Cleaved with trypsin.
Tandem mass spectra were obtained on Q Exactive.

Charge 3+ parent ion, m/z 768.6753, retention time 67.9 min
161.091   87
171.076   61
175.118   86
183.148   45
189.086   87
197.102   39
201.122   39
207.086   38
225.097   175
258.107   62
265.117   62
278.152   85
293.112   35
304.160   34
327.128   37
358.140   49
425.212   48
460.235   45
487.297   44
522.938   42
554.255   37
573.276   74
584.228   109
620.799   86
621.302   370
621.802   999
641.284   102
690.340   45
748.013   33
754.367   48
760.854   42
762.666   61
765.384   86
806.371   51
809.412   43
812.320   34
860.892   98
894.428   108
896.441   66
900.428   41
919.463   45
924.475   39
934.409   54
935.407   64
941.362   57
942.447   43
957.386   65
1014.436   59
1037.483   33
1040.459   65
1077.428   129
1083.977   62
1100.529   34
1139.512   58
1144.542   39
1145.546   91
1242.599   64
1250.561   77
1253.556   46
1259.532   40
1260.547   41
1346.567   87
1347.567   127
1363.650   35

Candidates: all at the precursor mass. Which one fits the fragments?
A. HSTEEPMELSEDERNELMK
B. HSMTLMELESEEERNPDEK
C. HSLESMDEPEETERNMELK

Option A, HSTEEPMELSEDERNELMK.

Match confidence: confident
Annotation: y2 278.152; y7 919.463; y7++ 460.235; y10 1250.561; y11 1363.650; y14++ 860.892; y17++ 1040.459; y18++ 1083.977; b2 225.097; b5 584.228; b7 812.320; b8 941.362; b16++ 957.386; b2-H2O 207.086; a2 197.102; p-H2O+++ 762.666; internal EPM 358.140